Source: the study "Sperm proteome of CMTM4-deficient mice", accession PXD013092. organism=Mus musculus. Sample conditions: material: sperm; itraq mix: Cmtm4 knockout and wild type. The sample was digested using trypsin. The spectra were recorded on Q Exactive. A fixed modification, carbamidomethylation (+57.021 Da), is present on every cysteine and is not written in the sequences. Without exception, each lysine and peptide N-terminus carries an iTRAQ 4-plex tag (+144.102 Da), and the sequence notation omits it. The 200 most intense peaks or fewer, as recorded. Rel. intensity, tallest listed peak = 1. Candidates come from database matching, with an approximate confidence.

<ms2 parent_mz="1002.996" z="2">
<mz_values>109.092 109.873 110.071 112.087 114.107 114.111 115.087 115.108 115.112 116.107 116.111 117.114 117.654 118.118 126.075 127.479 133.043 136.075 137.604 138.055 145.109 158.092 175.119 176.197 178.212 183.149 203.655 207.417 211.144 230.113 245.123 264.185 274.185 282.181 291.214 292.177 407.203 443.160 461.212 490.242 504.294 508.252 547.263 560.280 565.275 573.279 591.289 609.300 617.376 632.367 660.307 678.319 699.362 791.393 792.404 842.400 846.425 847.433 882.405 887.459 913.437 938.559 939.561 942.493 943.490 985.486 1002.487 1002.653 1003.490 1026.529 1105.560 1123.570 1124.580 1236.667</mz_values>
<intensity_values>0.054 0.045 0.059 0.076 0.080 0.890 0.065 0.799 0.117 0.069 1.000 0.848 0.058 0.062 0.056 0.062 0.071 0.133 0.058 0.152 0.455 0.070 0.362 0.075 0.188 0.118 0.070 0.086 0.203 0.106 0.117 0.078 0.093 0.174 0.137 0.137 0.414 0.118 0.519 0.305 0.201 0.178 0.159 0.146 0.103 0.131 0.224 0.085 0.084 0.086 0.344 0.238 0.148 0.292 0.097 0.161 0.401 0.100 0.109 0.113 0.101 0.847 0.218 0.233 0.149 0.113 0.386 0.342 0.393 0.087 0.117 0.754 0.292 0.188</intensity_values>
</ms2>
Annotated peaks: {"112.087": "immonium R-NH3", "114.107": "reporter", "114.111": "reporter", "115.108": "reporter", "115.112": "reporter", "116.107": "reporter", "116.111": "reporter", "117.114": "reporter", "118.118": "reporter+i", "133.043": "immonium C(cam)", "136.075": "immonium Y", "145.109": "cleaved tag", "158.092": "y1-NH3", "175.119": "y1", "245.123": "y2-NH3", "264.185": "a1", "282.181": "int(PLA)", "292.177": "b1", "407.203": "b2", "490.242": "b3-H2O", "508.252": "b3", "591.289": "b4-H2O", "609.300": "b4", "791.393": "y14-NH3(2+)", "842.400": "y7", "882.405": "b6", "913.437": "y8", "1026.529": "y9", "1105.560": "y10-H2O", "1123.570": "y10", "1124.580": "y10+i", "1236.667": "y11"}
Possible identities:
- FDTTCLPLASTTQYSR (confidence 99%)
PTMs: only the fixed ones; Chemical formula: C84[13C]3H137N22[15N]O29S; Intensity explained: 55%; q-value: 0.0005; From protein: Dysferlin (Dysf, Q9ESD7); Residues: 626-641; Protein's organism: Mus musculus; Observed mass: 2003.977 Da